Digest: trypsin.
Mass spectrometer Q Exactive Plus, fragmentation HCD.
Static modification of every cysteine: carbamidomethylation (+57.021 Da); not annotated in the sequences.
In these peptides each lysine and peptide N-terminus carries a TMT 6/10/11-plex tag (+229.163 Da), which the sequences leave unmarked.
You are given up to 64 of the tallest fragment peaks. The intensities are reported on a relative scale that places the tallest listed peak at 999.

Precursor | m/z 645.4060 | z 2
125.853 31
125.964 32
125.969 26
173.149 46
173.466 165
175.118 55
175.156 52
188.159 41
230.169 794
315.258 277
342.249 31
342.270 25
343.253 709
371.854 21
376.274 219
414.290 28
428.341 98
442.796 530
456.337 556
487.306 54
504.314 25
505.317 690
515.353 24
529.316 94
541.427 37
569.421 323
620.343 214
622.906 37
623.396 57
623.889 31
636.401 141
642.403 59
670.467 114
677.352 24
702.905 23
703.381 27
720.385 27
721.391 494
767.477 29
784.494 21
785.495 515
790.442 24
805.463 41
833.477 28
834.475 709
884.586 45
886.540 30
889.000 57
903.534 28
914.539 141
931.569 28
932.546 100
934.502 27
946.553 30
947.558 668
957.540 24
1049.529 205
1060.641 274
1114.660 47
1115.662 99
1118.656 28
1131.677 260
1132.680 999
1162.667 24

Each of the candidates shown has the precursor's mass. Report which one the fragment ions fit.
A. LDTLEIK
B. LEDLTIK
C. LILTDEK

C, LILTDEK. b and y ions matched in the spectrum: 4 for A, 4 for B and 12 for C.

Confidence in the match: near certain
Matched peaks: tag ion = 230.169, a1 = 315.258, b1 = 343.253, y1 = 376.274, a2 = 428.341, b2 = 456.337, y2-H2O = 487.306, y2 = 505.317, a3 = 541.427, b3 = 569.421, y3 = 620.343, prec-H2O 2+ = 636.401, b4 = 670.467, y4-H2O = 703.381, y4 = 721.391, b5-H2O = 767.477, b5 = 785.495, y5 = 834.475, a6 = 886.540, b6 = 914.539, y6 = 947.558